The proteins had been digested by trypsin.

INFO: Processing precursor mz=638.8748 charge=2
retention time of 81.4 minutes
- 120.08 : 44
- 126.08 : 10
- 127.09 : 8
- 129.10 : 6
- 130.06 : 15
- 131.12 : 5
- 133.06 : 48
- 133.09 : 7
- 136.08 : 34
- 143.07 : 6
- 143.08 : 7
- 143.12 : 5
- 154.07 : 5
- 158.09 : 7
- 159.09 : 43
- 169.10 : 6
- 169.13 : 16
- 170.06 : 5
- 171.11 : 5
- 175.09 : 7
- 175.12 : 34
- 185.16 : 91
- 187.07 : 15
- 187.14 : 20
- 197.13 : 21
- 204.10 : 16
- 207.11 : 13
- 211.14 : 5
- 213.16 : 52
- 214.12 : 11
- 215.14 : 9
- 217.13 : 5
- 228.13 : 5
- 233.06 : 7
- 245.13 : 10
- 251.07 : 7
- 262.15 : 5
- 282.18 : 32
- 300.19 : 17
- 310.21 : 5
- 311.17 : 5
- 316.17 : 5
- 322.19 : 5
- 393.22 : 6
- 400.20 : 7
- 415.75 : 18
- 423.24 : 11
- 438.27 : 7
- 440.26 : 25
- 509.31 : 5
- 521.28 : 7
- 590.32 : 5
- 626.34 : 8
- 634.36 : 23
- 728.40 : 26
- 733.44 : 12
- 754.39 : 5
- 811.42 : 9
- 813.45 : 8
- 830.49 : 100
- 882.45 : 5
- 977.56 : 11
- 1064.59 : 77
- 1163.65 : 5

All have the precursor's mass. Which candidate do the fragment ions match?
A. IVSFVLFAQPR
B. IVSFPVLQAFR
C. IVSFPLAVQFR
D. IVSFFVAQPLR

B, i.e. IVSFPVLQAFR. Matched b and y fragment ions: 8 for A, 13 for B, 10 for C and 8 for D.

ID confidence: 99%
Annotated peaks: 175.12 y1, 322.19 y2, 393.22 y3, 521.28 y4, 634.36 y5, 733.44 y6, 830.49 y7, 415.75 y7(2+), 977.56 y8, 1064.59 y9, 1163.65 y10, 213.16 b2, 300.19 b3, 158.09 y1-17, 282.18 b3-18, 185.16 a2, 169.13 PV-28 internal, 197.13 PV internal, 217.13 FP-28 internal, 245.13 FP internal, 310.21 PVL internal, 438.27 PVLQ internal, 509.31 PVLQA internal, 120.08 immonium F